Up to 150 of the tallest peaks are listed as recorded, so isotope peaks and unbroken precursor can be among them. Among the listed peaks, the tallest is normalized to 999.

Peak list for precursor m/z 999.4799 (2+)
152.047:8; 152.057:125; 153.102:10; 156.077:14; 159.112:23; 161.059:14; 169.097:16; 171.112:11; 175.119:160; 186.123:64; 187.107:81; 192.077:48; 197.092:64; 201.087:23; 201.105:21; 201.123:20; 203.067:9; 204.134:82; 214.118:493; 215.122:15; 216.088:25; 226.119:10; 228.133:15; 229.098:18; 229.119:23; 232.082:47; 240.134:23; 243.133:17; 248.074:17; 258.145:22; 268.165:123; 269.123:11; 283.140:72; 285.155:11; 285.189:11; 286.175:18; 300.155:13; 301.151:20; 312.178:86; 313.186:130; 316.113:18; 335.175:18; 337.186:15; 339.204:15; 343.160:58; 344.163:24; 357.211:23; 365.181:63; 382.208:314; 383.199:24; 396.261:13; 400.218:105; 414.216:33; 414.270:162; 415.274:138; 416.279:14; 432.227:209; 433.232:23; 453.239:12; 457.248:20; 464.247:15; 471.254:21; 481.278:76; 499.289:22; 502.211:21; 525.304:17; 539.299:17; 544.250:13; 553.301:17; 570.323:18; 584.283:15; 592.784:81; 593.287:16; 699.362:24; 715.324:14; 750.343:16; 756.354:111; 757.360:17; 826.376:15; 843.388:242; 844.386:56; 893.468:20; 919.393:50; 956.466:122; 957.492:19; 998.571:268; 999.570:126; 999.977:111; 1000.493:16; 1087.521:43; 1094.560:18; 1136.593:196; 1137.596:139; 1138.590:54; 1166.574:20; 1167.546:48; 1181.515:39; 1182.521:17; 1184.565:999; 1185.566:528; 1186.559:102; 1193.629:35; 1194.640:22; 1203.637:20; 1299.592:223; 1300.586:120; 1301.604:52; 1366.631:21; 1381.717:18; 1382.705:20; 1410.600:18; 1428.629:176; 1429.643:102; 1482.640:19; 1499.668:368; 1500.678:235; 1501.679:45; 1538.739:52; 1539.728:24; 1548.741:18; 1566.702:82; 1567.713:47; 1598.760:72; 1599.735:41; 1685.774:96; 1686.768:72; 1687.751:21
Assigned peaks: y1 +R at 175.12 | y2 +H at 312.18 | y4 +QV at 539.30 | y6 +GC(cam) at 756.35 | y7 +S at 843.39 | y8 +L at 956.47 | y9 +M at 1087.52 | y9^2+ at 544.25 | y10 +P at 1184.57 | y10^2+ at 592.78 | y11 +D at 1299.59 | y12 +E at 1428.63 | y13 +A at 1499.67 | y13^2+ at 750.34 | y14 +V at 1598.76 | y15 +S at 1685.77 | b2 +VN at 214.12 | b3 +V at 313.19 | b4 +S at 400.22 | b5 +V at 499.29 | b6 +A at 570.32 | b7 +E at 699.36 | y10-NH3 at 1167.55 | y10-NH3^2+ at 584.28 | y12-H2O at 1410.60 | y13-NH3 at 1482.64 | b2-NH3 at 197.09 | b4-H2O at 382.21 | b4-NH3 at 383.20 | b5-H2O at 481.28 | b6-NH3 at 553.30 | a2 at 186.12 | a3 at 285.19 | int(VS-CO) at 159.11 | int(VS-H2O) at 169.10 | int(VA) at 171.11 | int(VS) at 187.11 | int(AE) at 201.09 | int(PM-CO) at 201.11 | int(LS) at 201.12 | int(QV) at 228.13 | int(PM) at 229.10 | int(SVA-H2O) at 240.13 | int(SVA) at 258.15 | int(VSV-H2O) at 268.17 | int(NVS-H2O) at 283.14 | int(VSV) at 286.18 | int(VAE) at 300.16 | int(NVS) at 301.15 | int(AED) at 316.11 | int(VSVA) at 357.21 | b2 13C at 215.12 | y10^2+ 13C at 593.29 | y6 13C at 757.36 | y7 13C at 844.39 | y10 13C at 1185.57 | y10 13C2 at 1186.56 | y11 13C at 1300.59 | y12 13C at 1429.64 | y13 13C at 1500.68 | y13 13C2 at 1501.68 | y15 13C at 1686.77
Top candidate: VNVSVAEDPMLSGC(cam)QVHR
Conf.: almost certain
Elemental formula: C82H136N26O28S2 | Intensity explained: 67% | Bonds covered: 14 of 17 | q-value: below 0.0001 | Protein match: AMP-binding enzyme (SPO3296, Q5LNB6) | Taxon: Ruegeria pomeroyi | Residues whose order the peaks leave open: V1-N2, G13-C14, Q15-V16

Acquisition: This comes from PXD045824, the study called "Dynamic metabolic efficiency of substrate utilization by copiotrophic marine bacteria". The study covers Alteromonas macleodii and Ruegeria pomeroyi DSS-3. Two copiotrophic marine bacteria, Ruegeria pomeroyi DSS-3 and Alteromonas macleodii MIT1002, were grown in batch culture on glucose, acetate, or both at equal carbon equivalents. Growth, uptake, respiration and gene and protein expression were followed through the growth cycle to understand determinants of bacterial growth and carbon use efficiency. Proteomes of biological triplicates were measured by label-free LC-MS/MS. Enzymatic digestion was performed using trypsin. MS used: Orbitrap Fusion.